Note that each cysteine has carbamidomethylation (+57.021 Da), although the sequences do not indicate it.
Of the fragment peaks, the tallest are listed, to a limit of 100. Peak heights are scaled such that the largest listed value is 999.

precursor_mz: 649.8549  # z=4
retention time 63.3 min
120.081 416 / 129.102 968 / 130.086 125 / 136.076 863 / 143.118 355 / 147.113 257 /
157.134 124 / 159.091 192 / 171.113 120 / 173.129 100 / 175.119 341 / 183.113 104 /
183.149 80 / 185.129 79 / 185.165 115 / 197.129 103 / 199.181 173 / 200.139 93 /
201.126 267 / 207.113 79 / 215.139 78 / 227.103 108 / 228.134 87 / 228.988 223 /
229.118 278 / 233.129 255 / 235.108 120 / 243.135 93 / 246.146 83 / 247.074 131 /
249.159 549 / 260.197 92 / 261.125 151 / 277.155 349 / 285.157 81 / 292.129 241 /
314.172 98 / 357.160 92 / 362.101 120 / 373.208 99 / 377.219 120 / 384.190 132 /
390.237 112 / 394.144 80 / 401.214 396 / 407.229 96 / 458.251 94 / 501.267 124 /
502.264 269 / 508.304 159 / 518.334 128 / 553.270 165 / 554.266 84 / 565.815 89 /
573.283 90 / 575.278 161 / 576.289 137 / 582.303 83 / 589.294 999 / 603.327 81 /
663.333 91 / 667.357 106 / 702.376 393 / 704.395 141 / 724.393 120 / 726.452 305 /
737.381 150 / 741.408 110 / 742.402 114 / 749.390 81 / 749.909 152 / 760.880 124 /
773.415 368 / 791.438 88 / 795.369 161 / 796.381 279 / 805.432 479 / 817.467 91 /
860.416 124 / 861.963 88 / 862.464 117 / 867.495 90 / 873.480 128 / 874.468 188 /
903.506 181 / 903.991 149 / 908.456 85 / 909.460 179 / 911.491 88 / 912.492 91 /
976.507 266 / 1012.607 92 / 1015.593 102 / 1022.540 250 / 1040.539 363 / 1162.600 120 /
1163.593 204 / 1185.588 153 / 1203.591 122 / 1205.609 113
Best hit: LYKIGEILGLHEDQLTALSTPER (confidence 0.99)
PTMs: none
Formula: C116H190N30O37
Matched intensity: 35%
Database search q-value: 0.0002
Observed mass: 2595.390 Da
Peak identities: 136.076 [immonium Y]; 175.119 [y1]; 249.159 [a2]; 277.155 [b2]; 373.208 [int. TALS]; 384.190 [y3-NH3]; 401.214 [y3]; 502.264 [y4]; 518.334 [b4]; 589.294 [y5]; 702.376 [y6]; 704.395 [b6]; 741.408 [b13^2+]; 773.415 [y7]; 805.432 [b14^2+]; 861.963 [b15^2+]; 862.464 [b15^2+ iso1]; 874.468 [y8]; 903.506 [b16-H2O^2+]; 903.991 [b16-NH3^2+]; 912.492 [b16^2+]

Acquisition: Experimental condition: organism: Metallosphaera javensis; material: whole cells; treatment: none (host monoculture). The enzyme used for digestion was trypsin. Instrument and fragmentation method: Orbitrap Exploris 480, HCD.